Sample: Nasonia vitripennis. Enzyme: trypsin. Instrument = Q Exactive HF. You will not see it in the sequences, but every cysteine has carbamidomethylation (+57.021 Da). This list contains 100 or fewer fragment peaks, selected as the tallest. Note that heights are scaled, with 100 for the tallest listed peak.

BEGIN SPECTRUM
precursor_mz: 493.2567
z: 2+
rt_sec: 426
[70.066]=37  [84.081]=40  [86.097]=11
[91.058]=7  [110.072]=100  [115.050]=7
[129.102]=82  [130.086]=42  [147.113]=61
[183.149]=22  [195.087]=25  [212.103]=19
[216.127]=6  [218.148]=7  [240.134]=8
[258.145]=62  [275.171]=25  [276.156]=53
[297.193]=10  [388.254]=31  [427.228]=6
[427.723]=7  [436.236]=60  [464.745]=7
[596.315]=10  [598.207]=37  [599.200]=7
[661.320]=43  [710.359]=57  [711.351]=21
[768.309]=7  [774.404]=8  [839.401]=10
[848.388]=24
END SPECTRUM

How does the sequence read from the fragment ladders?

A precursor at m/z 493.2567 with charge 2+ means a neutral mass of 984.499 Da.

Stepping through the y ions from the C-terminus, beginning from water plus a proton (19.018):
y1 147.113: +128.095 = K
y2 276.156: +129.043 = E
y? 661.320: +385.164 = unidentified residues
y? 774.404: +113.084 = L/I
Mass difference, last y ion to MH+: 211.10 = a gap, perhaps N + P

b ladder from the N-terminus, baseline proton = 1.007:
b? 115.050: +114.043 = a mass that would fit N, or G + G
b? 212.103: +97.053 = P
b? 710.359: +498.256 = unidentified residues
b? 839.401: +129.042 = E
Going from the last b ion to the whole peptide (MH+ minus water): 128.09 = K

These steps get as far as <114.043>PL<385.164>EK, leaving the gaps open. L = Leu or Ile.

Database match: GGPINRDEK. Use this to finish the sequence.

114.043: GG, 114.043 by calculation
385.164: NRD, 385.171 by calculation
Its calculated mass is 984.499 Da, and the precursor gives 984.499.

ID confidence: 0.99
Explained peaks: y1 = 147.113 | y2 = 276.156 | y5 = 661.320 | y6 = 774.404 | y7^2 = 436.236 | y8^2 = 464.745 | b2 = 115.050 | b3 = 212.103 | b7 = 710.359 | b8 = 839.401 | y1-18 = 129.102 | y1-17 = 130.086 | y2-18 = 258.145 | y7-18^2 = 427.228 | y7-17^2 = 427.723 | int(PINRD) = 596.315 | P immonium = 70.066 | K-17 immonium = 84.081 | L/I immonium = 86.097
Apparently also in the isolation window: HGCQDIGAK [z=2] - b2 = 195.087 | y2 = 218.148 | y3 = 275.171 | y4 = 388.254 | b5 = 598.207 | b7 = 768.309 | y8 = 848.388